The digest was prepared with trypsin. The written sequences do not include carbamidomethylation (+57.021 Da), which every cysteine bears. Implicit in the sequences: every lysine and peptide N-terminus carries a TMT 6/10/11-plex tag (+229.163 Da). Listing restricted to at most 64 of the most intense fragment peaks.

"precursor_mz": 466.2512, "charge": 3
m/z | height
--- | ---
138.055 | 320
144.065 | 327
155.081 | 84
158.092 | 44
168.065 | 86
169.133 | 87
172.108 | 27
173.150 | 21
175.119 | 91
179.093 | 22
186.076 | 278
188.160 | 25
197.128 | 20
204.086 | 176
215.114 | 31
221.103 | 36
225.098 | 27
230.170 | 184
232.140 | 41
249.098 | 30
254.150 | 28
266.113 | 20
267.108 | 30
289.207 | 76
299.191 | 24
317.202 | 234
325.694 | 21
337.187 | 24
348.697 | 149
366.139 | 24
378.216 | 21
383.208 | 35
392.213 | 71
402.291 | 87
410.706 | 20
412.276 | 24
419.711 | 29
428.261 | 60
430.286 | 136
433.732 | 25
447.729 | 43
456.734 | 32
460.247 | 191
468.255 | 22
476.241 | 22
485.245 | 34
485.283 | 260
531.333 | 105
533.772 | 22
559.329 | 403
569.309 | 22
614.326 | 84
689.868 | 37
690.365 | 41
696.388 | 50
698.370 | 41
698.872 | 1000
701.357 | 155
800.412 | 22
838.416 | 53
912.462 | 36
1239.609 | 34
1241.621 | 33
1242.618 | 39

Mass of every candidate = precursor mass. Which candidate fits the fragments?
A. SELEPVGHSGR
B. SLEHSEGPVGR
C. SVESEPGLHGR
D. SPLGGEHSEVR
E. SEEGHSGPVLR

B, SLEHSEGPVGR. A count of matched b and y ions gives 6 for A, 18 for B, 4 for C, 2 for D and 2 for E.

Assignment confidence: high, 99%
Peak identities:
* 175.119 = y1+
* 232.140 = y2+
* 428.261 = y4+
* 485.283 = y5+
* 614.326 = y6+
* 701.357 = y7+
* 838.416 = y8+
* 419.711 = y8++
* 317.202 = b1+
* 430.286 = b2+
* 559.329 = b3+
* 696.388 = b4+
* 348.697 = b4++
* 392.213 = b5++
* 912.462 = b6+
* 456.734 = b6++
* 485.245 = b7++
* 533.772 = b8++
* 158.092 = y1-NH3+
* 215.114 = y2-NH3+
* 468.255 = y5-NH3+
* 410.706 = y8-H2O++
* 412.276 = b2-H2O+
* 383.208 = b5-H2O++
* 447.729 = b6-H2O++
* 476.241 = b7-H2O++
* 289.207 = a1+
* 402.291 = a2+
* 531.333 = a3+
* 460.247 = prec-H2O+++
* 698.872 = prec++
* 155.081 = internal GP
* 169.133 = internal PV-CO
* 197.128 = internal PV
* 225.098 = internal HS
* 249.098 = internal EH-H2O
* 254.150 = internal GPV
* 267.108 = internal EH
* 230.170 = intact tag